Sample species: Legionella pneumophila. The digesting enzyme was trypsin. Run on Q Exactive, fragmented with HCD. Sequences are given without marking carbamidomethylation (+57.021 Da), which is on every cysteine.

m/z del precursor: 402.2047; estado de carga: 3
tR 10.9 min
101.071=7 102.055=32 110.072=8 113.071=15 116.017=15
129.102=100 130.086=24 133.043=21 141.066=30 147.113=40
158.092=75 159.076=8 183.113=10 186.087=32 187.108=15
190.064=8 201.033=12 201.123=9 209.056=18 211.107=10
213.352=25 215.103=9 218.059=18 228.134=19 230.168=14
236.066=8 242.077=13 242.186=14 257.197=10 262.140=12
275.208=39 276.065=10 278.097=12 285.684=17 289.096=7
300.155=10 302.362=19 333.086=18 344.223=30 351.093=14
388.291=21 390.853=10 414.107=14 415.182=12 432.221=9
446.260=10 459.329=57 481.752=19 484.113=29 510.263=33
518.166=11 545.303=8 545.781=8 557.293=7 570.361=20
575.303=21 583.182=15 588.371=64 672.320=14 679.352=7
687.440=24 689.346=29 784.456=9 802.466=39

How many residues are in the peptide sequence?
It contains 11 residues.

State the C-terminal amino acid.
Lysine, i.e. K.

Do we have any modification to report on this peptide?
No, nothing to report.

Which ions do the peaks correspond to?
147.11 y1 | 275.21 y2 | 388.29 y3 | 459.33 y4 | 230.17 y4^2 | 588.37 y5 | 687.44 y6 | 344.22 y6^2 | 802.47 y7 | 481.75 y8^2 | 510.26 y9^2 | 545.78 y10^2 | 186.09 b2 | 518.17 b5 | 129.10 y1-H2O | 130.09 y1-NH3 | 257.20 y2-H2O | 570.36 y5-H2O | 285.68 y5-H2O^2 | 784.46 y7-H2O | 158.09 a2 | 187.11 int(DV-CO) | 190.06 int(GC-CO) | 215.10 int(DV) | 218.06 int(GC) | 242.19 int(LK) | 276.07 int(CD) | 289.10 int(AGC) | 300.16 int(VEA) | 333.09 int(GCD) | 415.18 int(DVEA) | 102.06 imm(E) | 133.04 imm(C(cam))

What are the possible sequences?
NAGCDVEALKK
Match probability: 0.99